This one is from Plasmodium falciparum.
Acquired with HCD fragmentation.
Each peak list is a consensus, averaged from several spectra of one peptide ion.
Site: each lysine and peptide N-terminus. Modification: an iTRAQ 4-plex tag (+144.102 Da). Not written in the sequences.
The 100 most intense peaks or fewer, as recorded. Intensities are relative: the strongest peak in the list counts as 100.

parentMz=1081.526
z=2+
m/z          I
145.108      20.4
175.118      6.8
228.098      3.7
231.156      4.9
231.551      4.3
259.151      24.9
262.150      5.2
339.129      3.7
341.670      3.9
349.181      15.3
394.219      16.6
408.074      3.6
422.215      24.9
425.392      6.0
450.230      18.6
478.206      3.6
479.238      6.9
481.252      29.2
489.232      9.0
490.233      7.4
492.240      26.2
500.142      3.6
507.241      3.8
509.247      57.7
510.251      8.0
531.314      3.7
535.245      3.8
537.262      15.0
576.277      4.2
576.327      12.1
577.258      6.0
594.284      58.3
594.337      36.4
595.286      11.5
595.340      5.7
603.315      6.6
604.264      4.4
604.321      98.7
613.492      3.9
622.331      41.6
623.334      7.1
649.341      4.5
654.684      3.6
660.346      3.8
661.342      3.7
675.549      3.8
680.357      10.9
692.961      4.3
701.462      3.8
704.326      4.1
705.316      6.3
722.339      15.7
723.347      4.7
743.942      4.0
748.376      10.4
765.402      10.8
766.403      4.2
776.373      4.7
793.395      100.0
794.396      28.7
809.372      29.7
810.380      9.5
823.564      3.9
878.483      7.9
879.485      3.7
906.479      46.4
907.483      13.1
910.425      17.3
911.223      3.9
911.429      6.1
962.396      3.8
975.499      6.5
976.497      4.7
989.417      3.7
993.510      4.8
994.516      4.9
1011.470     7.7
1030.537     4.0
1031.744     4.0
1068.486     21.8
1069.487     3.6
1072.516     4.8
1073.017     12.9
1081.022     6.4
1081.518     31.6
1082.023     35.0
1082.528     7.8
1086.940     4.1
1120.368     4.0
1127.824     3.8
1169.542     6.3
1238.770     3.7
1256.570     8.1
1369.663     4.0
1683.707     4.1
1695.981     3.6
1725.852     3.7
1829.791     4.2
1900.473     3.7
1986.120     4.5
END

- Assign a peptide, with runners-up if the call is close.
  NYSLGNLSTGTTSQGSTSSR
Probability correct: 99%
Also possible: nothing close

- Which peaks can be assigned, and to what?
  145.108,tag ion
175.118,y1
231.156,a1
259.151,b1
262.150,y2
349.181,y3
394.219,a2
422.215,b2
450.230,y4
481.252,a3
509.247,b3
510.251,b3+i
537.262,y5
576.277,y6-H2O
577.258,y6-NH3
594.284,y6
594.337,a4
595.286,y6+i
595.340,a4+i
604.321,b4-H2O
622.331,b4
623.334,b4+i
704.326,y7-H2O
705.316,y7-NH3
722.339,y7
723.347,y7+i
765.402,a6
766.403,a6+i
776.373,b6-NH3
793.395,b6
794.396,b6+i
809.372,y8
810.380,y8+i
878.483,a7
879.485,a7+i
906.479,b7
907.483,b7+i
910.425,y9
911.429,y9+i
975.499,b8-H2O
976.497,b8-H2O+i
993.510,b8
994.516,b8+i
1011.470,y10
1068.486,y11
1069.487,y11+i
1072.516,prec-H2O^2
1073.017,prec-NH3^2
1081.518,prec^2
1082.023,prec^2+i
1082.528,prec^2+2i
1169.542,y12
1256.570,y13
1369.663,y14

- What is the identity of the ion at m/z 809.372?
  m/z 809.372, ion y8, the last 8 residues (SQGSTSSR), charge 1+.